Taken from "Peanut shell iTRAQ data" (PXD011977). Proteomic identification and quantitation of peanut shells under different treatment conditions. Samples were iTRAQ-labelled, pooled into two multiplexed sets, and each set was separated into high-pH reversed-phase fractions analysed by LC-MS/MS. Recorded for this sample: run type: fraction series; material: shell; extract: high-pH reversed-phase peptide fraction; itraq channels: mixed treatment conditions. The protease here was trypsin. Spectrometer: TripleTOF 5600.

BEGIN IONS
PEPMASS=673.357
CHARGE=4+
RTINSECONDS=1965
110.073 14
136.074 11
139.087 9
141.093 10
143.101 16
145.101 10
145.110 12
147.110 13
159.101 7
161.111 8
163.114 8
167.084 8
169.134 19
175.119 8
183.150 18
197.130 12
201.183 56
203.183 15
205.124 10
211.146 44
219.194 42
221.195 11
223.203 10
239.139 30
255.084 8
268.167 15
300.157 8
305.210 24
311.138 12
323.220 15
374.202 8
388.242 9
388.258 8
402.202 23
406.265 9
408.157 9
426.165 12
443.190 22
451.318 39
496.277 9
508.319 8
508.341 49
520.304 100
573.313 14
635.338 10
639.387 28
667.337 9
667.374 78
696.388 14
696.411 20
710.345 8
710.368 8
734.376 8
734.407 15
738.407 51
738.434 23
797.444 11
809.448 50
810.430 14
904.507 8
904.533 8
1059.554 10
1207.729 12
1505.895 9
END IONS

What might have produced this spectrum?
[iTRAQ8plex]-TNFAAPSGSNPVAIDFTGMGK[iTRAQ8plex] [secure, 99%]

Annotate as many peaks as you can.
internal PVA at 268.167 | internal AID at 300.157 | b1 at 406.265 | internal PSGSN at 443.190 | y1 at 451.318 | internal PVAID at 496.277 | y2 at 508.341 | b2 at 520.304 | y3 at 639.387 | b3 at 667.374 | y4 at 696.411 | b4 at 738.407 | y5 at 797.444 | b5 at 809.448 | y7 at 1059.554

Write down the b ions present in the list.
b1, b2, b3, b4 and b5.

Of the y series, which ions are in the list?
y1, y2, y3, y4, y5 and y7.

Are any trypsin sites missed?
Zero.